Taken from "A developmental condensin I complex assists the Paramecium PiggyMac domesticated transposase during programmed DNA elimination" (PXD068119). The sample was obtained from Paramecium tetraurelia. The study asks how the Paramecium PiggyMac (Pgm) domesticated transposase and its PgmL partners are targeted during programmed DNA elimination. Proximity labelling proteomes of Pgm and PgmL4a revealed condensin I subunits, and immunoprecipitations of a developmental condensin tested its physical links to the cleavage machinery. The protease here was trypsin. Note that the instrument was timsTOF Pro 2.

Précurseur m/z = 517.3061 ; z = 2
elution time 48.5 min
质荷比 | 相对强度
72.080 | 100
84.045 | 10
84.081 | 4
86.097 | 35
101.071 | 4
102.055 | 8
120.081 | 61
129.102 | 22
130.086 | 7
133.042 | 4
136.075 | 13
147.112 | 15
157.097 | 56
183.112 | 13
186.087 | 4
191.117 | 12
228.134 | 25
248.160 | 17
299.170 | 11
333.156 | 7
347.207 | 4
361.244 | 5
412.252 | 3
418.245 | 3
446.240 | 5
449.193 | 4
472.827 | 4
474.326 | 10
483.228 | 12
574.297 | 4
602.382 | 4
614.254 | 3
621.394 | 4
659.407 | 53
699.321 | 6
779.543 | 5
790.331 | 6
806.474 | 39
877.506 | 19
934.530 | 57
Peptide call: VGAFGQLITK, 99%
Chemical formula: C48H80N12O13; Calculated mass: 1032.5968 Da; Explained intensity: 85%; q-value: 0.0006; Order not shown by the fragments: none
Ion assignments: 72.080 -> imm. V | 84.045 -> imm. Q-NH3 | 84.081 -> imm. K-NH3 | 86.097 -> imm. L/I | 101.071 -> imm. Q | 120.081 -> imm. F | 129.102 -> a2 | 130.086 -> y1-NH3 | 147.112 -> y1 | 157.097 -> b2 | 186.087 -> internal GQ | 228.134 -> b3 | 248.160 -> y2 | 299.170 -> internal GQL | 333.156 -> internal FGQ | 361.244 -> y3 | 412.252 -> internal GQLI | 446.240 -> internal FGQL | 474.326 -> y4 | 602.382 -> y5 | 659.407 -> y6 | 806.474 -> y7 | 877.506 -> y8 | 934.530 -> y9